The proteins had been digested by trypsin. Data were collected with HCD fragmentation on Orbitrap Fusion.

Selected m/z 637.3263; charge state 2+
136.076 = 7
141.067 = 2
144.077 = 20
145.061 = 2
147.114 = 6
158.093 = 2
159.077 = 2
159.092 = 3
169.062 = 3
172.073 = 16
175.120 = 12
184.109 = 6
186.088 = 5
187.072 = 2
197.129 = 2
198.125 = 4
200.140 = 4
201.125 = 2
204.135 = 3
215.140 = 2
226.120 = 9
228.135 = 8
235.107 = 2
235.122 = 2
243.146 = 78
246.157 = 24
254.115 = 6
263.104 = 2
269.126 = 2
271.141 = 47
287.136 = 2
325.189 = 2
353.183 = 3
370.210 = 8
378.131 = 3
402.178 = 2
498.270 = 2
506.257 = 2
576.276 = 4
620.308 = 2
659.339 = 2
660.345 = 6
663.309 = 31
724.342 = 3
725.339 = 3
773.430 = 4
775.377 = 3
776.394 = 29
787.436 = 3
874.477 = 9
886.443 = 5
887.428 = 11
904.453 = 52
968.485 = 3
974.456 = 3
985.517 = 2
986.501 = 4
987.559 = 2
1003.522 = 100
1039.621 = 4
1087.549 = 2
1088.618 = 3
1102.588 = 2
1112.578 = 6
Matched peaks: y1 = 175.120; y2 = 246.157; y5 = 576.276; y6 = 663.309; y7 = 776.394; y8 = 904.453; y9 = 1003.522; y10 = 1102.588; b1 = 172.073; b2 = 271.141; b3 = 370.210; b4 = 498.270; y1-NH3 = 158.093; y8-H2O = 886.443; y8-NH3 = 887.428; y9-H2O = 985.517; y9-NH3 = 986.501; b2-NH3 = 254.115; b3-NH3 = 353.183; a1 = 144.077; a2 = 243.146; int DA-CO = 159.077; int DA = 187.072; int VQ-CO = 200.140; int IS = 201.125; int VQ = 228.135
Suggested sequence: (cam)-NVVQISNTDAR
Assignment confidence: 0.85
Next best: something unlisted (confidence 0.15)
Modified residues: carbamidomethylation on the N-terminus | Chemical formula: C51H88N18O20 | Calculated monoisotopic mass: 1272.6422 Da | Precursor error: -3.3 ppm | Matched intensity: 79% | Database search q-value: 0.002 | Measured neutral mass: 1272.638 Da | Order taken from the database: N7-D9